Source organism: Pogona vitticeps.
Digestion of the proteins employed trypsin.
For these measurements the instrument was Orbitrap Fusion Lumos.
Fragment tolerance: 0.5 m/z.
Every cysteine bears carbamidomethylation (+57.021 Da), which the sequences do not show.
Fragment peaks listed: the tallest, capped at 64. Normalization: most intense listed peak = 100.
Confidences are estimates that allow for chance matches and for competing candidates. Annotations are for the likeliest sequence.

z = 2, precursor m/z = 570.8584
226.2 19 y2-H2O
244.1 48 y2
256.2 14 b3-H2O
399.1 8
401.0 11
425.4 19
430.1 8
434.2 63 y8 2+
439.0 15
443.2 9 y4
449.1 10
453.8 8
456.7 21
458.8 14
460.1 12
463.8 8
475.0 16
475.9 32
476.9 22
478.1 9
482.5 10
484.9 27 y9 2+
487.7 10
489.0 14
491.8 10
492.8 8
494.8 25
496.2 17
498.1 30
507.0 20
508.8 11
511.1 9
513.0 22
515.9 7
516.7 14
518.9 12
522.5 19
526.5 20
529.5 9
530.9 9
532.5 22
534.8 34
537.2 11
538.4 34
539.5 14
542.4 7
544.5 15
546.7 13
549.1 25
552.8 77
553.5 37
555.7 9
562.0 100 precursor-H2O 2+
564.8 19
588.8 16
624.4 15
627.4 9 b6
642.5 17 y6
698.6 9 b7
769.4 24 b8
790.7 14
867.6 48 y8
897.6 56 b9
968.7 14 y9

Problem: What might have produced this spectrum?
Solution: ATTPKKAAKPK
How sure: 99%
Runners-up: none

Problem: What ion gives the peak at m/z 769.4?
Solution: The ion b8 accounts for m/z 769.4: the first 8 residues (ATTPKKAA), charge 1+.